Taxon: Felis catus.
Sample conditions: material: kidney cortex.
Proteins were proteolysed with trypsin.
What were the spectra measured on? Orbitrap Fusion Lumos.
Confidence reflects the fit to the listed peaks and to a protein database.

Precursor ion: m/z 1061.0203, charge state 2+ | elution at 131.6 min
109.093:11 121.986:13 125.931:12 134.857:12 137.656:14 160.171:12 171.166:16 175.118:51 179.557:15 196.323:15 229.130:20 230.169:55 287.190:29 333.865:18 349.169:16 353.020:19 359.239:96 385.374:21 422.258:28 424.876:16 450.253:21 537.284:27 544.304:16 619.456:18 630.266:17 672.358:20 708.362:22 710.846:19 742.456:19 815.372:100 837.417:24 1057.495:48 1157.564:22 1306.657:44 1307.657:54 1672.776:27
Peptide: (tmt)-GYSYDLEVEQAYDLAR [99%]
Monoisotopic mass: 2120.0265 Da | Mass error: -0.2 ppm | Intensity explained: 60% | Bonds covered: 8 of 15 | Protein match: Proteasome subunit beta (PSMB5, A0ABI7XV33) | Protein's organism: Felis catus | Precursor neutral mass: 2120.026 Da
Peak identities:
175.118 y1 +R
359.239 y3 +LA
708.362 y6 +AYD
1306.657 y11
287.190 b1 +(tmt)-G
450.253 b2 +Y
537.284 b3 +S
815.372 b5 +YD
1057.495 b7 +LE
229.130 y2-17
422.258 a2
230.169 intact tag
1307.657 y11 M+1